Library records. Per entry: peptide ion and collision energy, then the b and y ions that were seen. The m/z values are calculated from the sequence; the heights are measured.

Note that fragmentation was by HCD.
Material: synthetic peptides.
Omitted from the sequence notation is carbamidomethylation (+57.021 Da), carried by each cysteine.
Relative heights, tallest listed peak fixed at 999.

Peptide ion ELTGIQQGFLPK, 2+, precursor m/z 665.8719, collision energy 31
1088.61: 219 = y10
1087.58: 29 = b10
987.56: 155 = y9
974.49: 25 = b9
930.54: 74 = y8
817.46: 460 = y7
770.40: 8 = b7
689.40: 216 = y6
561.34: 142 = y5
544.81: 18 = y10 2+
514.29: 106 = b5
504.32: 54 = y4
494.28: 11 = y9 2+
409.23: 19 = y7 2+
401.20: 217 = b4
357.25: 194 = y3
244.17: 999 = y2
243.13: 268 = b2
147.11: 482 = y1

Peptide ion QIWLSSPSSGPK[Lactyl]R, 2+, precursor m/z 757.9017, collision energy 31
1386.74: 12 = y12
1273.65: 474 = y11
1087.57: 358 = y10
986.49: 6 = b9
974.49: 999 = y9
887.46: 415 = y8
800.43: 579 = y7
715.38: 34 = b6
703.37: 57 = y6
637.33: 22 = y11 2+
628.35: 45 = b5
616.34: 49 = y5
541.31: 68 = b4
529.31: 84 = y4
487.75: 13 = y9 2+
472.29: 27 = y3
444.23: 32 = y8 2+
428.23: 306 = b3
400.72: 60 = y7 2+
242.15: 506 = b2
175.12: 208 = y1

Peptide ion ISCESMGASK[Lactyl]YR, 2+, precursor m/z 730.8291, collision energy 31
1100.50: 344 = y9
971.46: 453 = y8
884.43: 252 = y7
765.29: 22 = b7
753.39: 516 = y6
625.33: 199 = y4
550.76: 519 = y9 2+
538.30: 67 = y3
486.23: 100 = y8 2+
377.20: 82 = y6 2+
338.18: 100 = y2
201.12: 62 = b2
175.12: 999 = y1